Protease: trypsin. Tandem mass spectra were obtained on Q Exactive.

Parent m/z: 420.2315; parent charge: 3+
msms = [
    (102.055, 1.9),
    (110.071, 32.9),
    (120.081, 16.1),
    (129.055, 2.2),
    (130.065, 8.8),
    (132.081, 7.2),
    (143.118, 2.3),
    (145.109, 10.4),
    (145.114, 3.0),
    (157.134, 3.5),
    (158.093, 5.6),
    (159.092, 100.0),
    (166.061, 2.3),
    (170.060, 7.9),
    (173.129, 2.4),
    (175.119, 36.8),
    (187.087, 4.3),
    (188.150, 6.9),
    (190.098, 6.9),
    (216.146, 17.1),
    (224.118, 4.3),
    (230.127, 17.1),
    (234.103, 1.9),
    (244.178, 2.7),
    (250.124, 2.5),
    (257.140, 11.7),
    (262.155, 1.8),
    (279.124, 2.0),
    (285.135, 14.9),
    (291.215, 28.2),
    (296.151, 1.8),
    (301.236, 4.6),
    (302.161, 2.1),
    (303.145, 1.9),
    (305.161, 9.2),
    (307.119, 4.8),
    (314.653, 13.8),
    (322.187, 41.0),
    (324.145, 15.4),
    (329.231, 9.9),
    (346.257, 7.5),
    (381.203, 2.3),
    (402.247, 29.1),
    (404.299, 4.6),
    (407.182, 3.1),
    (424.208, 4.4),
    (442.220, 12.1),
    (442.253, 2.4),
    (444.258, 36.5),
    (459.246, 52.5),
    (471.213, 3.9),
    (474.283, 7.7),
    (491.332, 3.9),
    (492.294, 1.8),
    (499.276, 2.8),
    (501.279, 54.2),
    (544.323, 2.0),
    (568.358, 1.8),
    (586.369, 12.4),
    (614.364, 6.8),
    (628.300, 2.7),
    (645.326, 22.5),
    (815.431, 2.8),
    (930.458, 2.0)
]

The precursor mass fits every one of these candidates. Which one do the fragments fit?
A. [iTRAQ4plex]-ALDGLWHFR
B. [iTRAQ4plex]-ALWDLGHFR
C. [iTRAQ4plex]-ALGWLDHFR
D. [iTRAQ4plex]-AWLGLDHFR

Candidate A.

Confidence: almost certain
Assigned peaks:
110.071 → Imm-H
120.081 → Imm-F
145.109 → intact tag
158.093 → y1-NH3
159.092 → Imm-W
175.119 → y1
188.150 → a1
216.146 → b1
230.127 → y3++
257.140 → int. HF-CO
285.135 → int. HF
296.151 → int. WH-CO
301.236 → a2
305.161 → y2-NH3
314.653 → y4-NH3++
322.187 → y2
324.145 → int. WH
329.231 → b2
442.220 → y3-NH3
444.258 → b3
459.246 → y3
471.213 → int. WHF
501.279 → b4
586.369 → a5
614.364 → b5
628.300 → y4-NH3
645.326 → y4
815.431 → y6
930.458 → y7